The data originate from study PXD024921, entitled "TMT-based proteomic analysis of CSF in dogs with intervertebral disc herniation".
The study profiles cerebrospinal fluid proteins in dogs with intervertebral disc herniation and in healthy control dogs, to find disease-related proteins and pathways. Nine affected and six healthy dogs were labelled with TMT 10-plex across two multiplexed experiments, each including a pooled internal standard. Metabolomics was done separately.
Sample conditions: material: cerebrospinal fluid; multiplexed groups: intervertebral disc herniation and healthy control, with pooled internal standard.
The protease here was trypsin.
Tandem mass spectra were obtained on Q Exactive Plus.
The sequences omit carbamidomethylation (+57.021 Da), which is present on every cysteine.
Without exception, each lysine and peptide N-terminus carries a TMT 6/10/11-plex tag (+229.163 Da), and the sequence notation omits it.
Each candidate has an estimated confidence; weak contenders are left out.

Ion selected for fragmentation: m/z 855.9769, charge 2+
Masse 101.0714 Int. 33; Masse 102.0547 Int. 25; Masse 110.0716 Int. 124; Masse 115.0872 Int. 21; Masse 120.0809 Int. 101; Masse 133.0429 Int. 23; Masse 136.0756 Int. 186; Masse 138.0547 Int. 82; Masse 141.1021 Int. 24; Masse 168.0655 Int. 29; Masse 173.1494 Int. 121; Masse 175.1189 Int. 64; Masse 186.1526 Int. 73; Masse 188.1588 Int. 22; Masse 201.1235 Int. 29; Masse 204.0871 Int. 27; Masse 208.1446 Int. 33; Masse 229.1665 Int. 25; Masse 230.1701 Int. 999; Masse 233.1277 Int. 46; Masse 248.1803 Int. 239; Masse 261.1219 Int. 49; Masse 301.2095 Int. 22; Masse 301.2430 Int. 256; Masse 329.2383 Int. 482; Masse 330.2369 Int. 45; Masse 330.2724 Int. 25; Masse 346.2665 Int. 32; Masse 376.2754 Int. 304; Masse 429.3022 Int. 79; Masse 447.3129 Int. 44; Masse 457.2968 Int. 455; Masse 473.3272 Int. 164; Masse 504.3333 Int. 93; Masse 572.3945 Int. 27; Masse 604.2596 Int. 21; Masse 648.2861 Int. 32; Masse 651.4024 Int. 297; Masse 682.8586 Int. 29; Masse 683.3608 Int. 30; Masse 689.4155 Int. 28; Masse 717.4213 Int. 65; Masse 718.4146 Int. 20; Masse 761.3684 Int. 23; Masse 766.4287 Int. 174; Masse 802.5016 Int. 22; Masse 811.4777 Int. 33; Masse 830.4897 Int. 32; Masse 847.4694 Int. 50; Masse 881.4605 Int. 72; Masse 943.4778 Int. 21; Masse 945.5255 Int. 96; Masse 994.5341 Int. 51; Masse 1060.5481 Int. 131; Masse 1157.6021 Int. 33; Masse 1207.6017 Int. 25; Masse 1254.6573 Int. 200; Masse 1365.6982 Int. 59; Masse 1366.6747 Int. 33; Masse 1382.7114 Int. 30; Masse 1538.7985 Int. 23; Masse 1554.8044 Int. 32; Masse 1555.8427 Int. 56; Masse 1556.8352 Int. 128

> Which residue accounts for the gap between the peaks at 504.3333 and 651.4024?
Difference 147.0691, in line with phenylalanine (F) (residue mass 147.0684).

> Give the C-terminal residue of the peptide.
Lysine (K)

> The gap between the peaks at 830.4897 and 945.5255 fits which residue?
Difference 115.0358, in line with aspartate (D) (residue mass 115.0269).

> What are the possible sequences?
  VQPYLDDFQK	99%

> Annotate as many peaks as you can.
376.2754: y1
504.3333: y2
651.4024: y3
766.4287: y4
881.4605: y5
994.5341: y6
1157.6021: y7
1254.6573: y8
1382.7114: y9
329.2383: b1
457.2968: b2
830.4897: b5
945.5255: b6
1060.5481: b7
1365.6982: y9-NH3
682.8586: y9-H2O(2+)
301.2430: a1
429.3022: a2
802.5016: a5
847.4694: parent-NH3(2+)
233.1277: int PY-CO
261.1219: int PY
604.2596: int PYLDD
101.0714: immonium Q
120.0809: immonium F
136.0756: immonium Y
230.1701: tag ion
683.3608: y9-H2O(2+) isotope